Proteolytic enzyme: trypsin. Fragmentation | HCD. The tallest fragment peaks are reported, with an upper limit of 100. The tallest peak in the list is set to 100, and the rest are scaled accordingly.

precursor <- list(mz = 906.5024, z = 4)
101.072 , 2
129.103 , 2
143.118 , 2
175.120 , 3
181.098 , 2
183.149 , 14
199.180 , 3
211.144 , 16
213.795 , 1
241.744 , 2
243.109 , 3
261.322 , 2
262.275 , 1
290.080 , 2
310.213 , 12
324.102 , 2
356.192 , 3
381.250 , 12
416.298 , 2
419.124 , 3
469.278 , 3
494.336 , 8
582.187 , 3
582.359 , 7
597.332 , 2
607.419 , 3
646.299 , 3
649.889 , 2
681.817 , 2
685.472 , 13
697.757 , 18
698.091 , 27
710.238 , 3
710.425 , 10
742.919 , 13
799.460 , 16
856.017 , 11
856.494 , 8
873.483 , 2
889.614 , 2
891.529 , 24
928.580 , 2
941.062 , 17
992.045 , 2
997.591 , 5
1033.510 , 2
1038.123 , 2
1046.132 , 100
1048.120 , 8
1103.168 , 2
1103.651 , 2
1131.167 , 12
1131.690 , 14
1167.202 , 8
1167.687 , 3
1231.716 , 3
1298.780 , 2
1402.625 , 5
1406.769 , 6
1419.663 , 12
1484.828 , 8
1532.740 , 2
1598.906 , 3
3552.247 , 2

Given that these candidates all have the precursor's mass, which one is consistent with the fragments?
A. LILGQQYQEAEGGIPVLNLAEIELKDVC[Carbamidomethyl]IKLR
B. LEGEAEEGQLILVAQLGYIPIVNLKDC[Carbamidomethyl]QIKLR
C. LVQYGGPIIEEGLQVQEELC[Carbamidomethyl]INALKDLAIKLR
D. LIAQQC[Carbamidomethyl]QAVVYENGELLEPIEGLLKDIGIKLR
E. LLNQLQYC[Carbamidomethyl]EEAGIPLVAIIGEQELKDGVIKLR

E, peptide LLNQLQYC[Carbamidomethyl]EEAGIPLVAIIGEQELKDGVIKLR. Count the b and y ions that match: 2 for A, 3 for B, 2 for C, 2 for D and 23 for E.

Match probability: 99%
Assigned peaks: 101.072 immonium Q, 175.120 y1, 183.149 internal IP-28, 199.180 a2, 211.144 internal IP, 243.109 internal NQ, 290.080 internal C[Carbamidomethyl]E, 310.213 internal PLV, 324.102 internal YC[Carbamidomethyl], 356.192 internal LNQ, 381.250 internal GIPL, 416.298 y3, 419.124 internal C[Carbamidomethyl]EE, 469.278 b4, 494.336 internal PLVAI, 582.187 internal YC[Carbamidomethyl]EE, 582.359 b5, 607.419 internal PLVAII, 649.889 y11^2, 685.472 y6, 697.757 y19^3, 698.091 y19^3 isotope, 710.425 b6, 742.919 y13^2, 799.460 y14^2, 856.017 y15^2, 873.483 b7, 891.529 y16^2, 928.580 y8, 941.062 y17^2, 997.591 y18^2, 1033.510 b8, 1046.132 y19^2, 1131.167 y21^2, 1298.780 y11, 1402.625 b12-17, 1419.663 b12, 1484.828 y13, 1532.740 b13